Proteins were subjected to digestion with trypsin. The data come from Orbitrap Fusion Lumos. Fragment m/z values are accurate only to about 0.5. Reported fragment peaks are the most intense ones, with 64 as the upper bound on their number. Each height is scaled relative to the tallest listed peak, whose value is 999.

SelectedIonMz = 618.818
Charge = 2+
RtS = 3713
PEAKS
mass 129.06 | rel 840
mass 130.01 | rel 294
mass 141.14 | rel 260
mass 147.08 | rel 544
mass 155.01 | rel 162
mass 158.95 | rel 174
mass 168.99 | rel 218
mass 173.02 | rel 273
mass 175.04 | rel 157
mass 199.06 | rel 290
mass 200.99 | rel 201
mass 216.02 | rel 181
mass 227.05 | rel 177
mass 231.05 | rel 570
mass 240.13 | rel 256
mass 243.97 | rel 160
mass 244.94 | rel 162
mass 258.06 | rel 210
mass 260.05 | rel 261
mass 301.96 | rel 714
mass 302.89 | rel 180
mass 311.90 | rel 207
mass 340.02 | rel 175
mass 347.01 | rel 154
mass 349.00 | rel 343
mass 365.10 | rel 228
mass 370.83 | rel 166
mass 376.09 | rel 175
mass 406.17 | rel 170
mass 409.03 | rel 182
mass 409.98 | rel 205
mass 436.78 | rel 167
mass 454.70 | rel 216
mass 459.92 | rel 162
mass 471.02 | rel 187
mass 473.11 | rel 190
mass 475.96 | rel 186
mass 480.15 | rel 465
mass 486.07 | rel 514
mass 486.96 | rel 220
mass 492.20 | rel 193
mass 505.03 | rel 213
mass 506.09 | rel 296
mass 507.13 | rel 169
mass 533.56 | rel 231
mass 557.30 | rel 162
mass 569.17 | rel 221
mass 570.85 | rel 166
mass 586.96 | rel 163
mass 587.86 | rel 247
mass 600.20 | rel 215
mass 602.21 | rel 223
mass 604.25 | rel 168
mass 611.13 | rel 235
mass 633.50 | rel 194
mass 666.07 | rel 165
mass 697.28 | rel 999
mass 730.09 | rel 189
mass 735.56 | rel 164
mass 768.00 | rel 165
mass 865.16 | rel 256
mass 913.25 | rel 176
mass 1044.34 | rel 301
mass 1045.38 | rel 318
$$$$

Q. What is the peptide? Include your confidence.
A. KSGSFPM[Oxidation]PELK
Confidence: 99%

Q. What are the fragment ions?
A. 147.08 y1, 260.05 y2, 486.07 y4, 730.09 y6, 216.02 b2, 604.25 b6, 129.06 y1-H2O, 199.06 b2-NH3, 244.94 a3, 486.96 y4 isotope

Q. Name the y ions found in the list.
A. y1, y2, y4 and y6.

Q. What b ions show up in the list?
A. b2 and b6.